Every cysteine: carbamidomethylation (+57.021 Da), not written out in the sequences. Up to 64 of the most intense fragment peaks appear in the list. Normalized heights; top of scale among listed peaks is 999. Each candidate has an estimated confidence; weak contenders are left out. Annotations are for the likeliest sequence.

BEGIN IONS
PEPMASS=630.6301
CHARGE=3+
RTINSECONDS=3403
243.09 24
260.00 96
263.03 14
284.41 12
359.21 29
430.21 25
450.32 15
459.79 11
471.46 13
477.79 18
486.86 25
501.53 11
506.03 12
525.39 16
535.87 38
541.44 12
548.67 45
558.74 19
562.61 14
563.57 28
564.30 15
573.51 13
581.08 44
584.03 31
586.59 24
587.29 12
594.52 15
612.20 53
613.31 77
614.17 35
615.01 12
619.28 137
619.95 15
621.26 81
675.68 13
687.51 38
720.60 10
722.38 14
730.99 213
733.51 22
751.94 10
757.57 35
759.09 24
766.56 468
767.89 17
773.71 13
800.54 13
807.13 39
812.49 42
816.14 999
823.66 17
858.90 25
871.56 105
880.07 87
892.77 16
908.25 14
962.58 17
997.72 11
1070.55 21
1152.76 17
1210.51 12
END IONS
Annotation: 243.09 is b(2)-NH3; 260.00 is b(2); 359.21 is b(3); 430.21 is b(4); 563.57 is y(9)++; 687.51 is y(11)++; 730.99 is y(12)++; 757.57 is y(13)-H2O++; 766.56 is y(13)++; 816.14 is y(14)++; 880.07 is y(15)++
Ranked matches:
  MQVASFTYSHMMSLTR, 0.99
Modified residues: none | Molecular formula: C81H128N22O24S3 | Theoretical neutral mass: 1888.8634 Da | Bond coverage: 6 of 15 | Precursor neutral mass: 1888.868 Da

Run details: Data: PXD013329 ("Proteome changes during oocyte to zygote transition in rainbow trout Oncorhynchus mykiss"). This sample is of Oncorhynchus mykiss origin. The study measures proteome changes in rainbow trout eggs across the oocyte-to-zygote transition using label-free quantification. Eggs from six females were sampled unfertilized and at 50 min, 200 min and 15 h after fertilization. Sample conditions: material: egg; extract: 1% SDS lysate, in-gel trypsin digest. Cleaved with trypsin. Instrument and fragmentation method: LTQ Orbitrap Elite, CID. Fragment m/z values are accurate only to about 0.5.